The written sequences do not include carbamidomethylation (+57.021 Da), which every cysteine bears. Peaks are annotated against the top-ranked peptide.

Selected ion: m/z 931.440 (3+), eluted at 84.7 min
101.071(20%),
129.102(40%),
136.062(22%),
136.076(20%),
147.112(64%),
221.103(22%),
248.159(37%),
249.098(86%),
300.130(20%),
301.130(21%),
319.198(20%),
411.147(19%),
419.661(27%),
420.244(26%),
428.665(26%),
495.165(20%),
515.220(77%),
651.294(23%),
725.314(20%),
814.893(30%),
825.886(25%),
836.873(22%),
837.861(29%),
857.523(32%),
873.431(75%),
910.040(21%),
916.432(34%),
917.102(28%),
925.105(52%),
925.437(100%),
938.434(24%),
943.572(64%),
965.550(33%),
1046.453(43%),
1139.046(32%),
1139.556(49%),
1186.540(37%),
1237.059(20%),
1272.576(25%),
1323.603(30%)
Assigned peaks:
* 147.112 = y_1 +K
* 248.159 = y_2 +T
* 319.198 = y_3 +A
* 420.244 = y_4 +T
* 873.431 = y_17(2+)
* 1139.046 = y_22(2+)
* 515.220 = b_5
* 1046.453 = b_10
* 651.294 = b_13(2+) +PGT
* 1186.540 = b_23(2+)
* 1237.059 = b_24(2+) +T
* 1272.576 = b_25(2+) +A
* 129.102 = y_1-18
* 925.105 = p-18(3+)
* 925.437 = p-17(3+)
* 101.071 = imm Q
* 1139.556 = y_22(2+) M+1
Assignment: RGEGDAPFSEPGTTSTQRPSSPETATK via the M+1 peak (90%)
Formula: C115H183N35O46 | Calculated mass: 2790.3056 Da | Matched intensity: 52% | Bond coverage: 7 of 26 | From protein: Serine/arginine repetitive matrix protein 2 (SRRM2, Q9UQ35) | Residues: 303-329 | Protein's organism: Homo sapiens

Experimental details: The biological material was derived from Homo sapiens. Sample conditions: strain: K562; material: nuclei; treatment: UV crosslinking; dose: 0.4 J/cm2 UVC; extract: serial poly(A) RNA interactome capture; method: nanoLC-MS/MS Q Exactive Plus, data-dependent; fraction: strong anion exchange pH 11. Protease used: trypsin. Frag. method: HCD.